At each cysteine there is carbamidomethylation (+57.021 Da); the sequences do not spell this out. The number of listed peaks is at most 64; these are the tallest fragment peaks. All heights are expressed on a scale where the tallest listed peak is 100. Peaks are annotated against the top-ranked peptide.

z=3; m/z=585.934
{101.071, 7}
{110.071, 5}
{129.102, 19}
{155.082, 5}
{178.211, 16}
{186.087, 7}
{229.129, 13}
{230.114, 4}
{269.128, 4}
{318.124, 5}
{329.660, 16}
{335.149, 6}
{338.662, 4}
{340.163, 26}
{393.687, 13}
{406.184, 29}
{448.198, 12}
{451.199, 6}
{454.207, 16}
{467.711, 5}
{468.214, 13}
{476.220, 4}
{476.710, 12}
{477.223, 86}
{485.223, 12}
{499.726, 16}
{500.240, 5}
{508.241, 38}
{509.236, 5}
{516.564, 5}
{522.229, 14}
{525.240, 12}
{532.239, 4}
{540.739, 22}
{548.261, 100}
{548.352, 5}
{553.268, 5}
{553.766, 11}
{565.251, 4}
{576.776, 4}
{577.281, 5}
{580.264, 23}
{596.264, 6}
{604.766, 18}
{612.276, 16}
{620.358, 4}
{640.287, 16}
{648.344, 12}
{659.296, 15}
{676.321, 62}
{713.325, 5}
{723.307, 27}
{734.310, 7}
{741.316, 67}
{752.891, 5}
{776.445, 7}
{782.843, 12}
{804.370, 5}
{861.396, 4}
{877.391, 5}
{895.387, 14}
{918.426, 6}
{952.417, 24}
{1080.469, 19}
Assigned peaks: 548.261 y(5); 477.223 y(4); 741.316 b(8); 676.321 y(6); 508.241 y(10)++; 406.184 y(3); 723.307 b(8)-H2O; 340.163 internal PGGQ; 952.417 b(11); 580.264 parent-NH3+++; 540.739 b(12)++; 1080.469 b(12); 604.766 b(13)++; 612.276 b(7); 640.287 b(14)++; 454.207 b(5); 499.726 y(10)-NH3++; 659.296 y(6)-NH3; 895.387 b(10); 468.214 internal PGGQQ; 525.240 b(6); 448.198 b(10)++; 476.710 b(11)++; 101.071 Imm-Q; 186.087 internal GQ; 335.149 y(2); 918.426 y(9); 451.199 y(9)-NH3++; 713.325 a(8); 110.071 Imm-H; 467.711 b(11)-H2O++; 804.370 y(7); 877.391 b(10)-H2O; 155.082 internal PG; 318.124 y(2)-NH3; 861.396 y(8); 338.662 y(6)++
Candidates:
1) GSTAHASEPGGQQAAACR [confident, 99%]
Elemental formula: C68H110N26O27S
Theoretical neutral mass: 1754.7754 Da
Explained intensity: 77%
Bonds covered: 12 of 17
Neutral mass: 1754.780 Da
Stretches of unproven order: G1-H5, C17-R18

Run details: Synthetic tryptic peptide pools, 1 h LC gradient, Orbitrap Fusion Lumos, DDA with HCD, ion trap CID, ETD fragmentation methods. The sample: run type: standard; material: synthetic tryptic peptide pool. Fragmentation mode: HCD. Material: synthetic peptides.